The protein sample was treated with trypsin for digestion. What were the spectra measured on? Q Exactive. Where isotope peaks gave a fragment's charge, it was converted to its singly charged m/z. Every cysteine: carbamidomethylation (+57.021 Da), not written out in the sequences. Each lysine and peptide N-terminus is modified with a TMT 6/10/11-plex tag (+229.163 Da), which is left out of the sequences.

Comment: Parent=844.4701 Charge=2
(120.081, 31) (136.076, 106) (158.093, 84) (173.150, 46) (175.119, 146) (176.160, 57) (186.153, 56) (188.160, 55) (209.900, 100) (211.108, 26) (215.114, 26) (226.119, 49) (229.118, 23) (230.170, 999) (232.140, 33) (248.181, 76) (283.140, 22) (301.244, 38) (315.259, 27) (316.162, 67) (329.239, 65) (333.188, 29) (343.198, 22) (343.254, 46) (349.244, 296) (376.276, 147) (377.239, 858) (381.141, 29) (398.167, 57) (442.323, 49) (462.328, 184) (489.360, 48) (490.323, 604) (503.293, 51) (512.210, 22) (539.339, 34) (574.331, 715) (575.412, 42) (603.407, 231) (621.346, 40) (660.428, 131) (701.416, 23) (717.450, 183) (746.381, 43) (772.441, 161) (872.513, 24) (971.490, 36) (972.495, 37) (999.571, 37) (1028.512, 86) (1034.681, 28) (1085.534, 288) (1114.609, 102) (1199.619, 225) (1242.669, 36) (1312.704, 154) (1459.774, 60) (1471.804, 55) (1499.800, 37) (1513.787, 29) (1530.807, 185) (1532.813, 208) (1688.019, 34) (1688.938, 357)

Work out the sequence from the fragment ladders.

The neutral mass is 1686.926 Da for the 2+ precursor at m/z 844.4701.

The y ions, taken from the C-terminus, build up from water plus a proton (19.018):
y1 175.119: +156.101 = R
y2 232.140: +57.021 = G
y3 333.188: +101.048 = T
y5 503.293: +170.105 = a gap (could be A + V, or G + L/I, in either order)
y6 574.331: +71.038 = A
y8 746.381: +172.050 = a gap (could be D + G, in either order)
y10 971.490: +225.109 = a gap (could be P + Q, in either order)
y11 1028.512: +57.022 = G
y12 1085.534: +57.022 = G
From the last y ion to the whole peptide (MH+): 602.40 = an unread stretch

Starting from a proton (1.007), the b series reads from the N-terminus:
b1 377.239: +376.232 = F with the terminal +229.16
b2 490.323: +113.084 = L/I
b3 603.407: +113.084 = L/I
b4 660.428: +57.021 = G
b5 717.450: +57.022 = G
b(n) 1114.609: +397.159 = an unread stretch
b(n) 1242.669: +128.060 = a gap (could be Q, or A + G, in either order)

Across the two ladders, b 1242.669 to the complement of y 503.293: 57.02 = G
Across the two ladders, b 1242.669 to the complement of y 333.188: 113.08 = L/I

From these steps alone: FLLGG[gap 225.109][gap 172.050]AGLTGR. Mass does not tell L from I, so L stands for either.

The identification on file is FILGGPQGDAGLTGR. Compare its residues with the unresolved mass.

- PQ: calculated 225.111, observed 225.109
- GD: calculated 172.048, observed 172.050
Total: 1686.926 Da calculated, 1686.926 Da from the precursor.

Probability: 99%
Peaks accounted for: F immonium = 120.081 | y1-17 = 158.093 | y1 = 175.119 | y2-17 = 215.114 | int. PQ = 226.119 | tag ion = 230.170 | y2 = 232.140 | int. GPQ = 283.140 | y3-17 = 316.162 | y3 = 333.188 | int. AGLT = 343.198 | a1 = 349.244 | b1 = 377.239 | int. PQGD = 398.167 | a2 = 462.328 | b2 = 490.323 | y5 = 503.293 | y6 = 574.331 | a3 = 575.412 | b3 = 603.407 | b4 = 660.428 | b5 = 717.450 | y8 = 746.381 | y10 = 971.490 | y10 iso1 = 972.495 | y11 = 1028.512 | y12 = 1085.534 | b9 = 1114.609 | b11 = 1242.669